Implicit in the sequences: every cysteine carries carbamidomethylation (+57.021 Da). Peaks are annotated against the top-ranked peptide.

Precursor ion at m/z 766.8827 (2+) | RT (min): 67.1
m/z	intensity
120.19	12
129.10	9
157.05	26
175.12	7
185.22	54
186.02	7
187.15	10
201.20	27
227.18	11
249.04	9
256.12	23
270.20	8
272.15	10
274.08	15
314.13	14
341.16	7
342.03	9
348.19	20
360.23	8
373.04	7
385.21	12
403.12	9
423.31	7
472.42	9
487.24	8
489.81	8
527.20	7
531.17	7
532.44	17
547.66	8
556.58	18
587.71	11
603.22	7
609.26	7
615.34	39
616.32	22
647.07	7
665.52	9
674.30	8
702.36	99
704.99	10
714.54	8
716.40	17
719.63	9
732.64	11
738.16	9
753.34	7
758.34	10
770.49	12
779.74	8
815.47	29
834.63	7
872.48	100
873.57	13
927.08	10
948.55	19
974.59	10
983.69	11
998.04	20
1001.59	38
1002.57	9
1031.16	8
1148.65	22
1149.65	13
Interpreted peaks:
m/z 175.12: y1
m/z 274.08: y2
m/z 403.12: y3
m/z 615.34: y5
m/z 702.36: y6
m/z 815.47: y7
m/z 872.48: y8
m/z 1001.59: y9
m/z 1148.65: y10
m/z 185.22: b2
m/z 256.12: b3
m/z 385.21: b4
m/z 532.44: b5
m/z 157.05: a2 or y1-H2O
m/z 120.19: imm F
m/z 873.57: y8 isotope
m/z 1002.57: y9 isotope
m/z 1149.65: y10 isotope
Likeliest peptide: ALAEFEGLSPDEVR, confident
Mods: none | Theoretical neutral mass: 1531.7518 Da | Precursor error: -0.6 ppm | Share of listed intensity explained: 53% | Protein match: Acetyl-coenzyme A carboxylase carboxyl transferase subunit alpha (accA, A0A1S1P006) | Measured neutral mass: 1531.751 Da

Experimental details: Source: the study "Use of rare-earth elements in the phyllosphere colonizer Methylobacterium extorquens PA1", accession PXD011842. Sample species: Methylorubrum extorquens PA1. Conditions of this sample: strain: PA1; material: bacterial cells. The proteins were cleaved with trypsin. Fragmentation was carried out by HCD, with Orbitrap Fusion as the instrument. Expect fragment mass errors of up to 0.5 m/z.